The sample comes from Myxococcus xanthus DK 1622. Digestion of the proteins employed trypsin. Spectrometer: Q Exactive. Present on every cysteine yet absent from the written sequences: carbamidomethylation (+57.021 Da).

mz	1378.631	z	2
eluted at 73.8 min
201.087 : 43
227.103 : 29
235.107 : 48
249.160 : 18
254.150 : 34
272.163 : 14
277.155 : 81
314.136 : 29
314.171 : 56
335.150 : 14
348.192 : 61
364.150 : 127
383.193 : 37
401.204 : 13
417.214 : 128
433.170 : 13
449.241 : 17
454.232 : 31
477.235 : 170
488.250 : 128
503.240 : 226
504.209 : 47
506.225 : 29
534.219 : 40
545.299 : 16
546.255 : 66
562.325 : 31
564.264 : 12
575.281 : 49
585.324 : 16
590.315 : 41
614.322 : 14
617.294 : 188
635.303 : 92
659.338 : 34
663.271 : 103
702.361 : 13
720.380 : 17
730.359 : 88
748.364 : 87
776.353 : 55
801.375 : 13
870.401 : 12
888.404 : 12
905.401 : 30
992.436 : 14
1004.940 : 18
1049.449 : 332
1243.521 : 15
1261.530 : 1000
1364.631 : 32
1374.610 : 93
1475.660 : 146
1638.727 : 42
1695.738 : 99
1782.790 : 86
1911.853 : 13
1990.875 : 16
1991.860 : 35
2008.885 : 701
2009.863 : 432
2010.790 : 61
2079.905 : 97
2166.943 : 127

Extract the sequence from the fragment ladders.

At charge 2+, a precursor m/z of 1378.631 gives a neutral mass of 2755.247 Da.

y ions read from the C-terminal end; the starting point is water plus a proton (19.018):
y2 335.150: +316.132 = a gap consistent with C(+57.02) + R
y4 503.240: +168.090 = a gap consistent with A + P
y5 663.271: +160.031 = C(+57.02)
y6 776.353: +113.082 = L/I
y7 905.401: +129.048 = E
y8 992.436: +87.035 = S
y9 1049.449: +57.013 = G
y11 1261.530: +212.081 = a gap consistent with D + P
y12 1374.610: +113.080 = L/I
y13 1475.660: +101.050 = T
y14 1638.727: +163.067 = Y
y15 1695.738: +57.011 = G
y16 1782.790: +87.052 = S
y18 2008.885: +226.095 = a gap consistent with E + P
y19 2079.905: +71.020 = A
y20 2166.943: +87.038 = S
Spacing between the final y ion and MH+: 589.31 = residues left unassigned

b ions, from the N-terminus, starting at a proton (1.007):
b2 277.155: +276.148 = a gap consistent with L/I + Y
b3 348.192: +71.037 = A
b4 477.235: +129.043 = E
b5 590.315: +113.080 = L/I

Combined: [276.148 Da]AELSA[226.095 Da]SGYTL[212.081 Da]GSELC[168.090 Da][316.132 Da]. These steps give only the mass of each gap. I and L are not distinguished.

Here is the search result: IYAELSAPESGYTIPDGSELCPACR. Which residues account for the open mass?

The gap of 276.148 is IY, calculated 276.147.
The gap of 226.095 is PE, calculated 226.095.
The gap of 212.081 is PD, calculated 212.080.
The gap of 168.090 is PA, calculated 168.090.
The gap of 316.132 is C[Carbamidomethyl]R, calculated 316.132.
Total: 2755.247 Da calculated, 2755.247 Da from the precursor.

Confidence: confident, 99%
Ion assignments: 201.087 is AE internal; 227.103 is PE internal; 235.107 is YA internal; 249.160 is a2; 254.150 is LSA-H2O internal; 272.163 is LSA internal; 277.155 is b2; 314.136 is PES internal; 314.171 is AEL internal; 335.150 is y2; 348.192 is b3; 364.150 is YAE internal; 383.193 is IPDG internal; 401.204 is AELS internal; 449.241 is a4; 477.235 is b4; 503.240 is y4; 534.219 is PESGY internal; 562.325 is a5; 590.315 is b5; 659.338 is b6-H2O; 663.271 is y5; 776.353 is y6; 905.401 is y7; 992.436 is y8; 1004.940 is y18^2; 1049.449 is y9; 1243.521 is y11-H2O; 1261.530 is y11; 1364.631 is b13-H2O; 1374.610 is y12; 1475.660 is y13; 1638.727 is y14; 1695.738 is y15; 1782.790 is y16; 1990.875 is y18-H2O; 1991.860 is y18-NH3; 2008.885 is y18; 2079.905 is y19; 2166.943 is y20